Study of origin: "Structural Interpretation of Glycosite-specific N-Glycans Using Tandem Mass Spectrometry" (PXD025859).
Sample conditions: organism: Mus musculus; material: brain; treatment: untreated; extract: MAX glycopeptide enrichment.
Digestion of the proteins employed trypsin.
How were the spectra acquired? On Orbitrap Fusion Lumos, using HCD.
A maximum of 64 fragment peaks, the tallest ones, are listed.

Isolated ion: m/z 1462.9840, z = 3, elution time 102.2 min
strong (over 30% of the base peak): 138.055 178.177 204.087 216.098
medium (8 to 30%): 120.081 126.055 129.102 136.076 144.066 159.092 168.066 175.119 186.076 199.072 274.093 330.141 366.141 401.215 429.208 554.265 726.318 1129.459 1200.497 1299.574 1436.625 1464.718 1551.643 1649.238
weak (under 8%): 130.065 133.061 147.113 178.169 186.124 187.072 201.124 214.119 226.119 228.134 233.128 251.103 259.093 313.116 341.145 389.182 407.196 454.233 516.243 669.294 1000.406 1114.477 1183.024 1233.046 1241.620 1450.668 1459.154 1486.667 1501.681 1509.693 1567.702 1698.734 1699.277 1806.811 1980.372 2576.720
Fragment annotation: -
Proposed peptides: no reliable match
Observed mass: 4385.930 Da